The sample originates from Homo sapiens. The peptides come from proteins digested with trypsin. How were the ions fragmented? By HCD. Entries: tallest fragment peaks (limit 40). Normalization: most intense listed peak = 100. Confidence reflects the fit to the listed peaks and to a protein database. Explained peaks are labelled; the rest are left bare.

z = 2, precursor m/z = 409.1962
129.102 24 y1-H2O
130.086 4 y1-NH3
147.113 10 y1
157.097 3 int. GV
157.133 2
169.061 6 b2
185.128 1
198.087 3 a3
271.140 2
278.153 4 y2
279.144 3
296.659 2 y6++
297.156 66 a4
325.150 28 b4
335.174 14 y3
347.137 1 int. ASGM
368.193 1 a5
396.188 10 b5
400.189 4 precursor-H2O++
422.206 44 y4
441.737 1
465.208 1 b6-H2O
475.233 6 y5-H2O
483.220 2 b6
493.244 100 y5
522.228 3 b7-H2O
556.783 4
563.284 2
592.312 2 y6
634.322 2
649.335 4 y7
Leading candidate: [Gln->pyro-Glu]-QGGVASGMK, 99%
Mods: cyclisation to pyroglutamate on the N-terminus
Chemical formula: C33H56N10O12S
Precursor error: -2.6 ppm
Share of listed intensity explained: 95%
Protein's organism: Homo sapiens
Precursor neutral mass: 816.378 Da
Residues whose order the peaks leave open: Q1-G2